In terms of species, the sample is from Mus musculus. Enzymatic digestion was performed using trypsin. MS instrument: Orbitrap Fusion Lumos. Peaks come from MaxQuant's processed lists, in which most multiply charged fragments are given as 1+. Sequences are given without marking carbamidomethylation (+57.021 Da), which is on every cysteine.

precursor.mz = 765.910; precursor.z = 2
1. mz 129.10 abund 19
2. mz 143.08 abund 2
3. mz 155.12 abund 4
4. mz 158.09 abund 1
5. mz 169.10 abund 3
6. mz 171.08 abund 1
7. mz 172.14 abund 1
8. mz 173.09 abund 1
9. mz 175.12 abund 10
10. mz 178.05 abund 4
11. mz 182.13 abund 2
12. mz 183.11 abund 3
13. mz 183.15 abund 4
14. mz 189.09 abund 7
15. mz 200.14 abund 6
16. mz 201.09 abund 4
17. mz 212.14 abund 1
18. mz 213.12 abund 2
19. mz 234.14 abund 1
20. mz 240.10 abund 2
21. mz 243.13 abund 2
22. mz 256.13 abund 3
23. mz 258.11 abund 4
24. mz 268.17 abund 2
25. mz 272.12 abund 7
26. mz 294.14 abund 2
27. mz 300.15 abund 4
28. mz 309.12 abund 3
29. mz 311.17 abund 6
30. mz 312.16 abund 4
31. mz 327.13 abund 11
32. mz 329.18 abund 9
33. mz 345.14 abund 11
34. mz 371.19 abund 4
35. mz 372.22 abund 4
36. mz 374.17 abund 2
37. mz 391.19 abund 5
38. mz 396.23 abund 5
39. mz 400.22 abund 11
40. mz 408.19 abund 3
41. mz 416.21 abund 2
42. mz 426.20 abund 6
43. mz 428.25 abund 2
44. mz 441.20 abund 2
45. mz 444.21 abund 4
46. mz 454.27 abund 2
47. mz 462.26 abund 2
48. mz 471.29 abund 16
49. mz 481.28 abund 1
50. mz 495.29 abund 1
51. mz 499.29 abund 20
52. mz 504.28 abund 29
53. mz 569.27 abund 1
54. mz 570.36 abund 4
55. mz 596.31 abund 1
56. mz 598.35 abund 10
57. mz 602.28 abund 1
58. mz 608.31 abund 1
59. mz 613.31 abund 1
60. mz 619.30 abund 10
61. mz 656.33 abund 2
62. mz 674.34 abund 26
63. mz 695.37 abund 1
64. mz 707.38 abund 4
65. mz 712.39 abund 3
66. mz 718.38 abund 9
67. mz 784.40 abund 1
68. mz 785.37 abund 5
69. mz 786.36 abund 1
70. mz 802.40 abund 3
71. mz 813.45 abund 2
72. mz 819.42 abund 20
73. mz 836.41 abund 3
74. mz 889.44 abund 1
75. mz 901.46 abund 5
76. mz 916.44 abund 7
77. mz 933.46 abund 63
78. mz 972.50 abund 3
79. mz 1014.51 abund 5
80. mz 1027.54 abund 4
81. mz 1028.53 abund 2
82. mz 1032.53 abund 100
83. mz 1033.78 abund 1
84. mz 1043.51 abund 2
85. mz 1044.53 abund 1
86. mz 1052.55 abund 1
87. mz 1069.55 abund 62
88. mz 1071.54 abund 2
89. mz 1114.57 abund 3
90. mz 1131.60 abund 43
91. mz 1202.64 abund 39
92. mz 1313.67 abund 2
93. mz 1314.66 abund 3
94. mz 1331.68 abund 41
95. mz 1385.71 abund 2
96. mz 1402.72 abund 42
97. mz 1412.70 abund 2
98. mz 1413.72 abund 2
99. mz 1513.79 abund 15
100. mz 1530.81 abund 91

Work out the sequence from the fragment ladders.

The neutral mass is 1529.805 Da for the 2+ precursor at m/z 765.910.

y series from the C-terminal end, starting value H2O + H+ (19.018):
y1 175.12: +156.10 = R
y3 391.19: +216.07 = a gap that fits D + T, or E + S (order open)
y4 504.28: +113.09 = L/I
y5 619.30: +115.02 = D
y6 718.38: +99.08 = V
y7 819.42: +101.04 = T
y8 933.46: +114.04 = N
y9 1032.53: +99.07 = V
y10 1131.60: +99.07 = V
y11 1202.64: +71.04 = A
y12 1331.68: +129.04 = E
y13 1402.72: +71.04 = A
From the final y ion to the full peptide (MH+): 128.09 = K

For the b series, read from the N-terminus and start from a proton (1.007):
b2 200.14: +199.13 = a gap that fits A + K (order open)
b3 329.18: +129.04 = E
b4 400.22: +71.04 = A
b5 499.29: +99.07 = V
b6 598.35: +99.06 = V
b7 712.39: +114.04 = N
b8 813.45: +101.06 = T
b10 1027.54: +214.09 = a gap that fits D + V (order open)

Reading, N- to C-terminus: KAEAVVNTVDL[216.07 Da]R (unresolved stretches are given as masses). Read L as L or I.

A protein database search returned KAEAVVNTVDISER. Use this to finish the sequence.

216.07 = SE (calculated 216.075)
Its calculated mass is 1529.805 Da, and the precursor gives 1529.805.

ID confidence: 99%
Assignments: y1 = 175.12; y3 = 391.19; y4 = 504.28; y5 = 619.30; y6 = 718.38; y7 = 819.42; y8 = 933.46; y9 = 1032.53; y10 = 1131.60; y11 = 1202.64; y12 = 1331.68; y13 = 1402.72; b2 = 200.14; b3 = 329.18; b4 = 400.22; b5 = 499.29; b6 = 598.35; b7 = 712.39; b8 = 813.45; b10 = 1027.54; y1-NH3 = 158.09; y3-NH3 = 374.17; y5-NH3 = 602.28; y7-NH3 = 802.40; y8-NH3 = 916.44; y10-NH3 = 1114.57; y12-H2O = 1313.67; y12-NH3 = 1314.66; b2-H2O = 182.13; b2-NH3 = 183.11; b3-H2O = 311.17; b3-NH3 = 312.16; b5-H2O = 481.28; b7-NH3 = 695.37; a2 = 172.14; a4 = 372.22; a5 = 471.29; a6 = 570.36; p = 1530.81; internal AE-CO = 173.09; internal AE = 201.09; internal AEA = 272.12; internal EAV = 300.15; internal AEAV = 371.19